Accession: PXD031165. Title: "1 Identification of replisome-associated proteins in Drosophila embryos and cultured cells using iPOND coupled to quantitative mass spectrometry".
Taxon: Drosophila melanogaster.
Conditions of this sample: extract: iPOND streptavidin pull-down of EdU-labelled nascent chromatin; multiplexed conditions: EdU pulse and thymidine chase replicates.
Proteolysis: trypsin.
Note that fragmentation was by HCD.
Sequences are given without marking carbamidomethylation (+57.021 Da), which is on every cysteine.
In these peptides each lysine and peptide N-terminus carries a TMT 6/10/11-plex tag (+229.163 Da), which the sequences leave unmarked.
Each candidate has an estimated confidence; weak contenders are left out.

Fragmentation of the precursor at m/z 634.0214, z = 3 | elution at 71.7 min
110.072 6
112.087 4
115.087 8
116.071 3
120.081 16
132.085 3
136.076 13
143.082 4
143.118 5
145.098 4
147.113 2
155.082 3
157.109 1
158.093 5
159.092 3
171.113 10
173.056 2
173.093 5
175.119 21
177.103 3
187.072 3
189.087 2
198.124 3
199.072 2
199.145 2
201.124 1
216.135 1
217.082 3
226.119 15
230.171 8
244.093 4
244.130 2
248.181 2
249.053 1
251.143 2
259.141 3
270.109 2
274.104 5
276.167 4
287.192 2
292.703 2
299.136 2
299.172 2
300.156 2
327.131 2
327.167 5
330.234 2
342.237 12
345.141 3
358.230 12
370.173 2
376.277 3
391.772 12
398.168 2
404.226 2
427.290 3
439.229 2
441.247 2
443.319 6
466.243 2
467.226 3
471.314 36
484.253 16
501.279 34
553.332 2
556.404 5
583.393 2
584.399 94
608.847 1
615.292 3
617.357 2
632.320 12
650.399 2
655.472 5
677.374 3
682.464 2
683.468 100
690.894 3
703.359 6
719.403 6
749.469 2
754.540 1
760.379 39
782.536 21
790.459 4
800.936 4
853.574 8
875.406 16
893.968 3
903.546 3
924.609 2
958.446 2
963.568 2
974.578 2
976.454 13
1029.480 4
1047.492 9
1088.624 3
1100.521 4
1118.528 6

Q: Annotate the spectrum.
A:
mz,ion
175.119,y1 +R
276.167,y2 +T
404.226,y3 +Q
501.279,y4 +P
251.143,y4++
632.320,y5 +M
703.359,y6 +A
760.379,y7 +G
875.406,y8 +D
976.454,y9 +T
1047.492,y10 +A
1118.528,y11 +A
287.192,b1 +G
358.230,b2 +A
471.314,b3 +I
584.399,b4 +L
683.468,b5 +V
782.536,b6 +V
853.574,b7 +A
924.609,b8 +A
157.109,y1-H2O
158.093,y1-NH3
259.141,y2-NH3
484.253,y4-NH3
615.292,y5-NH3
958.446,y9-H2O
1029.480,y10-H2O
1100.521,y11-H2O
330.234,a2
443.319,a3
556.404,a4
655.472,a5
754.540,a6
115.087,internal AA-CO
143.082,internal AA
143.118,internal VA-CO
145.098,internal AT-CO
155.082,internal AT-H2O
171.113,internal VA
173.056,internal DG
173.093,internal AT
189.087,internal TD-CO
198.124,internal PQ-CO
199.072,internal TD-H2O
199.145,internal VV
217.082,internal TD
226.119,internal PQ
244.093,internal DGA
244.130,internal AAT
274.104,internal TDG
327.167,internal PQT
345.141,internal ATDG
112.087,R-NH3 immonium
230.171,intact tag

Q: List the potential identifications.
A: GAILVVAATDGAMPQTR
Est. probability: 99%
Could also be: -

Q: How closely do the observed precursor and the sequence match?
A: Expected m/z 634.0223; deviation -1.4 ppm.